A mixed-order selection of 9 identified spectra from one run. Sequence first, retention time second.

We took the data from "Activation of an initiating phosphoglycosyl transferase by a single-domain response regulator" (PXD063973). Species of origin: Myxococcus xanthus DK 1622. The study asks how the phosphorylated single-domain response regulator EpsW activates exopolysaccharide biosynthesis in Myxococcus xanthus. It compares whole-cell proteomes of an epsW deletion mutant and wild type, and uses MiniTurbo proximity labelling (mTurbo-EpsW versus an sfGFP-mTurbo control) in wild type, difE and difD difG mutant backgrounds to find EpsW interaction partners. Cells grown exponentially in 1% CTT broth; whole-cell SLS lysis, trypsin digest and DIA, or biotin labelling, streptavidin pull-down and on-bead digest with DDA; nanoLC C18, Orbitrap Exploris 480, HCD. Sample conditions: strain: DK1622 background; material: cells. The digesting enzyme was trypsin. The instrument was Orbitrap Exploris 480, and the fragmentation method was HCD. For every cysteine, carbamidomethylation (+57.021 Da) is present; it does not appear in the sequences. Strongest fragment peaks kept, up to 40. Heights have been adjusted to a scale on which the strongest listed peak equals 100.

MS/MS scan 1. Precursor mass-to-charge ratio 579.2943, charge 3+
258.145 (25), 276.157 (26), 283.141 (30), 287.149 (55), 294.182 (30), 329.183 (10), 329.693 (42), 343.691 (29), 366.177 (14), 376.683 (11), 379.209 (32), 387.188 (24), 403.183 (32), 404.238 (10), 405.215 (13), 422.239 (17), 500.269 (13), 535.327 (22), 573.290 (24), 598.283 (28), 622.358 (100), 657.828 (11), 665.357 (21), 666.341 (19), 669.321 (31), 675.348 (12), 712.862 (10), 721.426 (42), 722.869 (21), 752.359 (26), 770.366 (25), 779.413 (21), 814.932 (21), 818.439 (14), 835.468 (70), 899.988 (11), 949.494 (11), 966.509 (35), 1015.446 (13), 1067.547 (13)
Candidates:
* LSADPNATMNVSLQFK [99%]
Ion assignments:
mz,ion
283.141,PNA internal
294.182,y2
329.183,SLQ internal
387.188,b4
405.215,y3-NH3
422.239,y3
535.327,y4
573.290,parent-H2O(3+)
598.283,b6
622.358,y5
666.341,y12-H2O(2+)
669.321,b7
675.348,y12(2+)
721.426,y6
752.359,b8-H2O
770.366,b8
818.439,y7-NH3
835.468,y7
949.494,y8-NH3
966.509,y8
1015.446,b10
1067.547,y9
Elution time: 27.6 minutes

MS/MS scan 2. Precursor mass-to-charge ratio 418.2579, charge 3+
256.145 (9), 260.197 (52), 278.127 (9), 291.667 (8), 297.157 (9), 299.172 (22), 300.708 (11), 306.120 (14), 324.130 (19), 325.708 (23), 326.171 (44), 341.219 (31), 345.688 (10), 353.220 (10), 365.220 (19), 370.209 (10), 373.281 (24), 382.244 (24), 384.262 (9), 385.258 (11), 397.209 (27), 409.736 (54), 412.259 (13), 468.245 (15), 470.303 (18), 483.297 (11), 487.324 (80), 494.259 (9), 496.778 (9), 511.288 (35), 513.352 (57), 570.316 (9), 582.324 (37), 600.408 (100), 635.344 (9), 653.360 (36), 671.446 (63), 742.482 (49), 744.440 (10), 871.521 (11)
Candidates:
* GKPVEAALNILK [99%]
Ion assignments:
mz,ion
256.145,b5(2+)
260.197,y2
291.667,b6(2+)
299.172,ALN internal
300.708,y5(2+)
326.171,PVE internal
341.219,LNI internal
365.220,b4-NH3
370.209,AALN internal
373.281,y3
382.244,b4
397.209,PVEA internal
412.259,parent-H2O(3+)
468.245,PVEAA internal
470.303,y4-NH3
487.324,y4
494.259,b5-NH3
511.288,b5
582.324,b6
600.408,y5
653.360,b7
671.446,y6
742.482,y7
871.521,y8
Elution time: 24.8 minutes

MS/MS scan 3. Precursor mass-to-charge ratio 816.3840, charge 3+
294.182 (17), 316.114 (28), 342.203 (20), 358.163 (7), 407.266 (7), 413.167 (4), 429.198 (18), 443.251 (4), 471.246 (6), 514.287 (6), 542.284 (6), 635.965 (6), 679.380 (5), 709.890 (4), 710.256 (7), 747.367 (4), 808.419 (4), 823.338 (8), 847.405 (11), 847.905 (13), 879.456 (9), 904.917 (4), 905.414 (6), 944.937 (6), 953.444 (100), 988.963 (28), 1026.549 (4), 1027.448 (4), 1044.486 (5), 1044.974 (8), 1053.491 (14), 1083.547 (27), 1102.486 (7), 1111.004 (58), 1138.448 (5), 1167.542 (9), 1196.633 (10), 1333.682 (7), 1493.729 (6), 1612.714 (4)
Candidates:
* LLDEAPDAECHLGFAENSALFK [90%]
Ion assignments:
mz,ion
294.182,y2
316.114,DEA internal
342.203,b3
358.163,LDE internal
407.266,y3
413.167,DEAP internal
429.198,LDEA internal
443.251,a4
471.246,b4
514.287,a5
542.284,b5
679.380,y6
710.256,PDAECH internal
747.367,y13(2+)
808.419,y7
847.405,y15(2+)
847.905,y15(2+)+i
879.456,y8
904.917,y16(2+)
905.414,y16(2+)+i
944.937,y17-NH3(2+)
953.444,y17(2+)
988.963,y18(2+)
1044.486,y19-H2O(2+)
1044.974,y19-NH3(2+)
1053.491,y19(2+)
1083.547,y10
1102.486,y20-NH3(2+)
1111.004,y20(2+)
1167.542,y21(2+)
1196.633,y11
1333.682,y12
1493.729,y13
Elution time: 29.9 minutes

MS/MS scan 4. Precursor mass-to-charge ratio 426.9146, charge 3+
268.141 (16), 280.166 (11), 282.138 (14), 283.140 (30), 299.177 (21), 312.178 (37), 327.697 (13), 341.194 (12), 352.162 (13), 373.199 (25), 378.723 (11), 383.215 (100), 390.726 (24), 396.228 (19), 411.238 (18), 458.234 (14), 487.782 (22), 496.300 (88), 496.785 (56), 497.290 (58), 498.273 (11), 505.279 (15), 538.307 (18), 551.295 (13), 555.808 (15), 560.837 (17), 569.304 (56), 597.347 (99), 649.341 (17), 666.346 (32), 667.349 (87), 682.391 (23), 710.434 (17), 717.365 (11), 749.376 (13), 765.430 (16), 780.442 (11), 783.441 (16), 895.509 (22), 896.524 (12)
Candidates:
* GTKPGGALTLAHR [99%]
Ion assignments:
mz,ion
283.140,PGGA internal
299.177,y5(2+)
312.178,y2
383.215,y3
396.228,PGGAL internal
411.238,y8-NH3(2+)
487.782,y10-H2O(2+)
496.300,y4
496.785,y10(2+)
497.290,y10(2+)+i
498.273,b6
551.295,b7-H2O
560.837,y11(2+)
569.304,b7
597.347,y5
682.391,b8
710.434,y6
765.430,b9-H2O
783.441,b9
895.509,y9
896.524,b10
Elution time: 12.3 minutes

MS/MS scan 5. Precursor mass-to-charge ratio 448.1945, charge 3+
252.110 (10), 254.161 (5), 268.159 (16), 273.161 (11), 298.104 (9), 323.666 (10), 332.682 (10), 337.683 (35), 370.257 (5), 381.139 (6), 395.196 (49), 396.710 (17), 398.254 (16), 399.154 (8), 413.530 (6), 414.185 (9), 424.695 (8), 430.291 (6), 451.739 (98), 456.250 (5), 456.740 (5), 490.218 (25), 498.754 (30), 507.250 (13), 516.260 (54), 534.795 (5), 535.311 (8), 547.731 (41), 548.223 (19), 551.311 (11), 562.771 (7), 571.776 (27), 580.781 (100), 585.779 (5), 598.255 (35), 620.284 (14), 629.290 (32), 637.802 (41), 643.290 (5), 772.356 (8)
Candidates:
* FTDMSDEDRAR [99%]
Ion assignments:
mz,ion
323.666,y5(2+)
424.695,y7(2+)
490.218,y8(2+)
547.731,y9(2+)
598.255,y10(2+)
Elution time: 10.9 minutes

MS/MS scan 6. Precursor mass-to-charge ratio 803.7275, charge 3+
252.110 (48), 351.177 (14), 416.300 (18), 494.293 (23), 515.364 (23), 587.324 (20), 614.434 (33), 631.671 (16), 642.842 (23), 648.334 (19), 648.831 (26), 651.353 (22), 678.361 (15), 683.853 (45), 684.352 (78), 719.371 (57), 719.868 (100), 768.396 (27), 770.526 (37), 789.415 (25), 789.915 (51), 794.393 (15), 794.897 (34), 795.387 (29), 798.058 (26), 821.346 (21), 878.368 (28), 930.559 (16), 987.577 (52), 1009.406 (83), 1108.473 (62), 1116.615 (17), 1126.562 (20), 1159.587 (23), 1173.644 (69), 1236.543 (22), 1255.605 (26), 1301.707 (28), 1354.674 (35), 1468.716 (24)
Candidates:
* TFDRDADGMVQGEGCGVVVLKR [99%]
Ion assignments:
mz,ion
416.300,y3
494.293,y9(2+)
515.364,y4
587.324,y11(2+)
614.434,y5
642.842,y12-NH3(2+)
651.353,y12(2+)
770.526,y7
798.058,parent-NH3(3+)
821.346,b7
878.368,b8
930.559,y8
987.577,y9
1009.406,b9
1108.473,b10
1116.615,y10
1173.644,y11
1236.543,b11
1301.707,y12
Elution time: 21.2 minutes

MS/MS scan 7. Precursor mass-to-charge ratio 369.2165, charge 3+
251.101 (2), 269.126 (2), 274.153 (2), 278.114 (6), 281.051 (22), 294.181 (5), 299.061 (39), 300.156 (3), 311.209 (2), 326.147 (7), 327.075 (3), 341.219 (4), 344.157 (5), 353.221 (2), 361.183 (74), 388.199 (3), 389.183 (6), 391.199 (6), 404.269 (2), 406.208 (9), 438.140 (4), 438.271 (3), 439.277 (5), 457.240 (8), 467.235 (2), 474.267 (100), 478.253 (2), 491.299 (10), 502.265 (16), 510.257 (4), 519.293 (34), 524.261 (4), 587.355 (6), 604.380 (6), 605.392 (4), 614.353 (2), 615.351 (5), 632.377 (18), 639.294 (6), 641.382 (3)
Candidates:
* KYNLLIGER [99%]
Ion assignments:
mz,ion
274.153,b2-H2O
278.114,YN internal
294.181,y5(2+)
300.156,IGE internal
341.219,NLL internal
344.157,y3-NH3
361.183,y3
388.199,b3-H2O
389.183,b3-NH3
391.199,YNL internal
406.208,b3
457.240,y4-NH3
474.267,y4
491.299,a4
502.265,b4-NH3
519.293,b4
587.355,y5
604.380,a5
615.351,b5-NH3
632.377,b5
Elution time: 20.1 minutes

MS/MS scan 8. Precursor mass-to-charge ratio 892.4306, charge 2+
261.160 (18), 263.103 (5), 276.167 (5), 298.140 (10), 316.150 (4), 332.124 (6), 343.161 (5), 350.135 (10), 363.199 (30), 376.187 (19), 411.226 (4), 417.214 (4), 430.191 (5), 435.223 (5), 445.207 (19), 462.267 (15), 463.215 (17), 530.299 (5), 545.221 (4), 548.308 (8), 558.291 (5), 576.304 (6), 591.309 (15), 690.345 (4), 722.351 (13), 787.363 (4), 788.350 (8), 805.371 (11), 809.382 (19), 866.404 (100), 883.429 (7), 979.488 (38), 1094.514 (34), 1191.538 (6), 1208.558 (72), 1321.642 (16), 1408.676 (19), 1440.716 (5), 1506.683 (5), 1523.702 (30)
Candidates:
* IFDSLNDLGSMEVSTR [99%]
Ion assignments:
mz,ion
261.160,b2
263.103,FD internal
276.167,y2
298.140,DSL-H2O internal
316.150,DSL internal
332.124,FDS-H2O internal
343.161,LND internal
350.135,FDS internal
363.199,y3
376.187,b3
430.191,DSLN internal
435.223,a4
445.207,b4-H2O
462.267,y4
463.215,b4
548.308,a5
558.291,b5-H2O
576.304,b5
591.309,y5
690.345,b6
722.351,y6
787.363,b7-H2O
788.350,b7-NH3
805.371,b7
809.382,y7
866.404,y8
883.429,parent-H2O(2+)
979.488,y9
1094.514,y10
1191.538,y11-NH3
1208.558,y11
1321.642,y12
1408.676,y13
1506.683,y14-NH3
1523.702,y14
Elution time: 30.7 minutes

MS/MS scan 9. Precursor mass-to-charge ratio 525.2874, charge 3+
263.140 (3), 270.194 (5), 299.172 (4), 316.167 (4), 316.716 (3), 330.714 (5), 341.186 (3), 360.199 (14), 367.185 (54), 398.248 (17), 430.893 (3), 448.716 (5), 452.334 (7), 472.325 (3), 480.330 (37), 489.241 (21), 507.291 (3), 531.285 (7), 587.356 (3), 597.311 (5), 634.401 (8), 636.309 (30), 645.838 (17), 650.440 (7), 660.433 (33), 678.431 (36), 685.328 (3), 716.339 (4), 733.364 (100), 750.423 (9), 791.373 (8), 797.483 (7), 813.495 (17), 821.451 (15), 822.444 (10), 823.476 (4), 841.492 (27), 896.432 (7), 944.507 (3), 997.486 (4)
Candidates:
* RIPLPTYPFEGQR [99%]
Ion assignments:
mz,ion
270.194,b2
330.714,b6-H2O(2+)
360.199,y3
367.185,y6(2+)
448.716,y7(2+)
452.334,a4
480.330,b4
489.241,y4
636.309,y5
650.440,a6
678.431,b6
716.339,y6-NH3
733.364,y6
813.495,a7
823.476,b7-H2O
841.492,b7
896.432,y7
Elution time: 27.0 minutes